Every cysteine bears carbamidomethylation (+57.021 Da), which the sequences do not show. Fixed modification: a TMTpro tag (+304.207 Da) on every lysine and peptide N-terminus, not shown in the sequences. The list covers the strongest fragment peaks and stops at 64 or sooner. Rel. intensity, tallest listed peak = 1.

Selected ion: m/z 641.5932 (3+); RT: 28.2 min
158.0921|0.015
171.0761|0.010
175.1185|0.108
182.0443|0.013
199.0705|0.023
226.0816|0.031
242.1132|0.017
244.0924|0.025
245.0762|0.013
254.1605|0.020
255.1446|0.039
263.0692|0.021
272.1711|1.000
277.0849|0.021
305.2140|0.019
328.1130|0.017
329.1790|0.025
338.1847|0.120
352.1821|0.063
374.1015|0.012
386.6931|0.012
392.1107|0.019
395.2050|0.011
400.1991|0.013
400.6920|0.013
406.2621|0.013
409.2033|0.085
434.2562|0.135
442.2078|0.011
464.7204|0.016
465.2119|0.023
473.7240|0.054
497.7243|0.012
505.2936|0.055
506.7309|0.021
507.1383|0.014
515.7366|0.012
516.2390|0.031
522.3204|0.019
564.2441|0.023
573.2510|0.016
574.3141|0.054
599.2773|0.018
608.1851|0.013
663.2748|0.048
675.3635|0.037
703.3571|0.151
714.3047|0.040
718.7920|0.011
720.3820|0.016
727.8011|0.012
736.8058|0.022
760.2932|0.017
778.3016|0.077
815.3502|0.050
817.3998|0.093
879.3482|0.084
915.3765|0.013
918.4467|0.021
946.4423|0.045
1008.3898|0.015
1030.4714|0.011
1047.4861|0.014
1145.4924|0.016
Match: EAS[Phospho]ENETDM[Oxidation]EDPR
Probability: 0.99
Other contenders: none in contention
Elemental formula: C66[13C]7H117N18[15N]2O36PS; Monoisotopic mass: 1921.7573 Da; Matched intensity: 75%; Bond coverage: 9 of 12; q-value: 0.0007; Organism: Homo sapiens
Annotated peaks: 158.09 = y1-NH3 | 175.12 = y1 | 226.08 = internal-EN-H2O | 244.09 = internal-EN | 245.08 = internal-ED | 254.16 = y2-H2O | 255.14 = y2-NH3 | 263.07 = internal-DM[Oxidation] | 272.17 = y2 | 277.08 = internal-M[Oxidation]E | 305.21 = cleaved tag | 374.10 = internal-DM[Oxidation]E-H2O | 392.11 = internal-DM[Oxidation]E | 406.26 = a1 | 434.26 = b1 | 505.29 = b2 | 507.14 = internal-DM[Oxidation]ED | 516.24 = y4 | 574.31 = b3-H3PO4 | 599.28 = y5-CH4SO | 663.27 = y5 | 703.36 = b4-H3PO4 | 714.30 = y6-CH4SO | 760.29 = y6-H2O | 778.30 = y6 | 815.35 = y7-CH4SO | 817.40 = b5-H3PO4 | 879.35 = y7 | 915.38 = b5 | 946.44 = b6-H3PO4 | 1008.39 = y8 | 1047.49 = b7-H3PO4

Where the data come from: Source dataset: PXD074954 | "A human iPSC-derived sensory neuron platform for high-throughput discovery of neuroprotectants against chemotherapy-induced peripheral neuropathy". Species: Homo sapiens. The sample: run type: fraction series; extract: Fe-NTA phosphopeptide enrichment; fraction: 6. The protein sample was treated with trypsin for digestion. For these measurements the instrument was Orbitrap Ascend and fragmentation was done by HCD.